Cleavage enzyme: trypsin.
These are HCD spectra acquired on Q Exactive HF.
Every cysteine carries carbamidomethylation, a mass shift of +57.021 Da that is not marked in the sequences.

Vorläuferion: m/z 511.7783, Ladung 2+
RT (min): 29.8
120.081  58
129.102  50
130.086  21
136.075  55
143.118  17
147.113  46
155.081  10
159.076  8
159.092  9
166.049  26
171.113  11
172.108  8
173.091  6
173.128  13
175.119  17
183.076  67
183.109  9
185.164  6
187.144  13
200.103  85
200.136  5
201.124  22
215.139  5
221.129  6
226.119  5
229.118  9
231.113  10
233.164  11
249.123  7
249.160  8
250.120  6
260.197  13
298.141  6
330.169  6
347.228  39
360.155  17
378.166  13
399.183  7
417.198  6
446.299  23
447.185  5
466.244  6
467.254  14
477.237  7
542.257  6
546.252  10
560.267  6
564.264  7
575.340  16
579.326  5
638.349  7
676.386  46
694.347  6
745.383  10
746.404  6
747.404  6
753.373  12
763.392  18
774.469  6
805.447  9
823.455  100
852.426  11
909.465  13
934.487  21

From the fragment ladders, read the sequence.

Since the precursor at m/z 511.7783 has charge 2+, its neutral mass is 1021.542 Da.

y-ion series, C-terminus onward, starting at 19.018 (water plus a proton):
y1 147.113: +128.095 = K
y2 260.197: +113.084 = L/I
y3 347.228: +87.031 = S
y4 446.299: +99.071 = V
y5 575.340: +129.041 = E
y6 676.386: +101.046 = T
y7 823.455: +147.069 = F
Between the last y ion and the whole peptide (MH+): 199.09 = a gap (could be A + Q, in either order)

Reading, N- to C-terminus: [199.09 Da]FTEVSLK (unresolved stretches are given as masses). Each L may be isoleucine.

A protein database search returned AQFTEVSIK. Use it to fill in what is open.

199.09 Da is AQ, whose residues add up to 199.096.
Its calculated mass is 1021.544 Da, and the precursor gives 1021.542.

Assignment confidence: 99%
Interpreted peaks: 120.081 [immonium F]; 129.102 [y1-H2O]; 130.086 [y1-NH3]; 147.113 [y1]; 172.108 [a2]; 173.128 [int(SI-CO)]; 183.076 [b2-NH3]; 200.103 [b2]; 201.124 [int(SI)]; 215.139 [y4-NH3^2+]; 221.129 [int(FT-CO)]; 229.118 [int(EV)]; 231.113 [int(FT-H2O)]; 249.123 [int(FT)]; 260.197 [y2]; 347.228 [y3]; 360.155 [int(FTE-H2O)]; 378.166 [int(FTE)]; 417.198 [int(TEVS)]; 446.299 [y4]; 467.254 [y8-H2O^2+]; 477.237 [int(FTEV)]; 575.340 [y5]; 676.386 [y6]; 805.447 [y7-H2O]; 823.455 [y7]; 934.487 [y8-NH3]